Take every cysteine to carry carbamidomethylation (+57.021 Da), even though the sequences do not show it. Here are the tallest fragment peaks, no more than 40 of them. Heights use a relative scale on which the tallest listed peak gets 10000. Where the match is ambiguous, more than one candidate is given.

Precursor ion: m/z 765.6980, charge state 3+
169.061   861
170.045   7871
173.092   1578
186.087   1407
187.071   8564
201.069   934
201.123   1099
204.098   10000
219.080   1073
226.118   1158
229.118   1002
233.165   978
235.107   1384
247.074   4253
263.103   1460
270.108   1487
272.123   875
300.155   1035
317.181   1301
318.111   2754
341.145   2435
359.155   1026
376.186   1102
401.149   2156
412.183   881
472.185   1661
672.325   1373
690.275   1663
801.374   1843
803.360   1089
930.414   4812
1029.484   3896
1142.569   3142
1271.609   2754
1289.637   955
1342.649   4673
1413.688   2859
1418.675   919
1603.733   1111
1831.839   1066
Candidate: MDATAAELVEERDTALDFLGQ (0.90)
Modifications: none; Theoretical neutral mass: 2294.0736 Da; Share of listed intensity explained: 53%; Bonds covered: 8 of 20; Source protein: Malate dehydrogenase (MDH1, A0A671TE49); Location: 331-351; Taxon: Sparus aurata; Neutral mass: 2294.072 Da
Labelled peaks: internal AT 173.092; y2-H2O 186.087; y2-NH3 187.071; internal VE-CO 201.123; y2 204.098; a2 219.080; internal VE 229.118; internal DF-CO 235.107; b2 247.074; internal DF 263.103; internal AAE 272.123; y3-NH3 300.155; y3 317.181; b3 318.111; internal DATA 359.155; internal LDF 376.186; b4-H2O 401.149; b5-H2O 472.185; b7 690.275; b8 803.360; b15 1603.733; b17 1831.839

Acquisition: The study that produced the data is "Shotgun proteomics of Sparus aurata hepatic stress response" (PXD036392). organism=Sparus aurata. Experimental condition: material: liver; trial: overcrowding; time: 54 days. Digestion protease: trypsin. Source instrument: Q Exactive.